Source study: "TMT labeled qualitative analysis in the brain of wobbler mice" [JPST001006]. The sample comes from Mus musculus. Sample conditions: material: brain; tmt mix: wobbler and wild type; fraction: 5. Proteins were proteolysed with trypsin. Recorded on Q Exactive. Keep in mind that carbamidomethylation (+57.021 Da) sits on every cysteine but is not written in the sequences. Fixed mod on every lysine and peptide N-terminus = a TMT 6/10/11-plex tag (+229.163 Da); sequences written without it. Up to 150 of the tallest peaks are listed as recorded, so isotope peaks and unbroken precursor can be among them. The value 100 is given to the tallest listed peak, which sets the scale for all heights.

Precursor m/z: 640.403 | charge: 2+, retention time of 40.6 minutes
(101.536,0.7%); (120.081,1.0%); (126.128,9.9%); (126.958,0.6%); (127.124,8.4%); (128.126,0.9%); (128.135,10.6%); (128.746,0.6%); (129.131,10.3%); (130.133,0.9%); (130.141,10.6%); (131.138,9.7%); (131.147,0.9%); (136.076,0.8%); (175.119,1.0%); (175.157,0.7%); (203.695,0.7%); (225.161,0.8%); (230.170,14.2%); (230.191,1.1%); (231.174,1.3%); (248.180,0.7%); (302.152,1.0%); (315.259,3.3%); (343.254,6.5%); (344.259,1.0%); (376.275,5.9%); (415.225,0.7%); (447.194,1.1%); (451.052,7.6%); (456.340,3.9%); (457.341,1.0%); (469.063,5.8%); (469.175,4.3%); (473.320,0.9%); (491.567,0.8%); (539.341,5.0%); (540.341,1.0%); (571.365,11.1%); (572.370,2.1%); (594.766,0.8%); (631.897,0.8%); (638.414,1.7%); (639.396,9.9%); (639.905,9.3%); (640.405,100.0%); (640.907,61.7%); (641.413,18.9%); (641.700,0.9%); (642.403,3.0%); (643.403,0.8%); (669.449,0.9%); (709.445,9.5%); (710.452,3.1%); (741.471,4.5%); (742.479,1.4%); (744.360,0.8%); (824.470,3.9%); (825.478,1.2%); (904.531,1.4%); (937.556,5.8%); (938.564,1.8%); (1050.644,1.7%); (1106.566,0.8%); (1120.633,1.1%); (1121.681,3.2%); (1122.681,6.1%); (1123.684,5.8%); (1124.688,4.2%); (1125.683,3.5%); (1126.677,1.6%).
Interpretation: LLDAVYK [0.50] or ILDAVYK [0.50]
The sequence fits with Ile and with Leu.
Neutral mass: 1278.791 Da
Annotation under the best match:
p²⁺	640.405
p²⁺+i	640.907
p²⁺+2i	641.413
tag ion	230.170
b3	571.365
reporter ion	130.141
reporter ion	128.135
reporter ion	129.131
reporter ion	126.128
reporter ion	131.138
y4	709.445
reporter ion	127.124
b1	343.254
y1	376.275
y6	937.556
y2	539.341
b5	741.471
b2	456.340
y5	824.470
a1	315.259
y4+i	710.452
b4	642.403
b3+i	572.370
y6+i	938.564
y3	638.414
b6	904.531
b5+i	742.479
tag ion+i	231.174
y5+i	825.478
y2+i	540.341
b1+i	344.259
b2+i	457.341
reporter ion	128.126
reporter ion	131.147
reporter ion	130.133
p-NH3²⁺	631.897
Y immonium	136.076
b4+i	643.403